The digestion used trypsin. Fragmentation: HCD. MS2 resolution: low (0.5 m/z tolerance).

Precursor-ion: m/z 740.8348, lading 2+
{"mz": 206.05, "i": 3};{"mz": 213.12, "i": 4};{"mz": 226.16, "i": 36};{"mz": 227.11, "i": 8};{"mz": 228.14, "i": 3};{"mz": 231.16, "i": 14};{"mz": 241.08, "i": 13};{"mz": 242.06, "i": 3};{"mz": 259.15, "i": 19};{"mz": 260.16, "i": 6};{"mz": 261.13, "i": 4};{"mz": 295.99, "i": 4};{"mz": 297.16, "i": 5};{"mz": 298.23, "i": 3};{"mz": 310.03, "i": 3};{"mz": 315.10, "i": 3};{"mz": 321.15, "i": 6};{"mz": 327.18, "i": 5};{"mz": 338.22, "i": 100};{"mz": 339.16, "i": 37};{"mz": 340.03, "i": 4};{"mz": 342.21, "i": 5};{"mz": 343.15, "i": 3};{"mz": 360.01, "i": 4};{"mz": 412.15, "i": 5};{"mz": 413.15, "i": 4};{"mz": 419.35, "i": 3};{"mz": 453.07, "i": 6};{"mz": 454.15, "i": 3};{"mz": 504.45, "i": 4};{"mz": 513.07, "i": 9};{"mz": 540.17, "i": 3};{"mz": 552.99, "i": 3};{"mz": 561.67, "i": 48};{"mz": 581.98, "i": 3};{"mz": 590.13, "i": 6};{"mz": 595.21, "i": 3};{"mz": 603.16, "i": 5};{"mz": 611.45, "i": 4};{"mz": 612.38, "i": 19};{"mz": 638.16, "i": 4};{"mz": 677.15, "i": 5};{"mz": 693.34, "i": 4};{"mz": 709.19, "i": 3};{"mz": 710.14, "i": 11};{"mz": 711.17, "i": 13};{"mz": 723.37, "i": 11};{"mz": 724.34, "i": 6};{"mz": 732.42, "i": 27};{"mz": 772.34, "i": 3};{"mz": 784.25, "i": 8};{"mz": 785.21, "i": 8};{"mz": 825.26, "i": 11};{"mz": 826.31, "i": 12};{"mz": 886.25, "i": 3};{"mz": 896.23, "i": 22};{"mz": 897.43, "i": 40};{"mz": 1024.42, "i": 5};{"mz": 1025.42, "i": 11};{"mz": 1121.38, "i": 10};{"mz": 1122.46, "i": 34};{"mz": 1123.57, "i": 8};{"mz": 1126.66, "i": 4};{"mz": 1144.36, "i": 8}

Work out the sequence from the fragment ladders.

In neutral form, the 2+ precursor at m/z 740.8348 has a mass of 1479.655 Da.

y series read C-terminus first; origin at water plus a proton (19.018):
y2 338.22: +319.20 = a gap that may be R + Y (this step gives no order)
y3 453.07: +114.85 = D
y4 581.98: +128.91 = E
y5 710.14: +128.16 = K/Q
y6 825.26: +115.12 = D
y7 896.23: +70.97 = A
y8 1024.42: +128.19 = K/Q
y9 1121.38: +96.96 = P
End of the y ladder to MH+: 359.28 = a gap, not read here

b series | from N-terminus | start H+ (1.007):
b2 259.15: +258.14 = a mass that would fit E + E
b3 360.01: +100.86 = T

That gives [258.14 Da]TP(K/Q)AD(K/Q)ED[319.20 Da]; these steps do not settle the rest.

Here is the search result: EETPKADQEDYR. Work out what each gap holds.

EE accounts for the 258.14 gap (calc. 258.085).
YR accounts for the 319.20 gap (calc. 319.164).
Its calculated mass is 1479.648 Da, and the precursor gives 1479.655.

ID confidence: 99%
Annotated peaks: {"y2": 338.22, "y3": 453.07, "y4": 581.98, "y5": 710.14, "y6": 825.26, "y7": 896.23, "y8": 1024.42, "y8++": 513.07, "y9": 1121.38, "y9++": 561.67, "b2": 259.15, "b3": 360.01, "y2-NH3": 321.15, "b2-H2O": 241.08, "b6-H2O": 638.16, "a2": 231.16}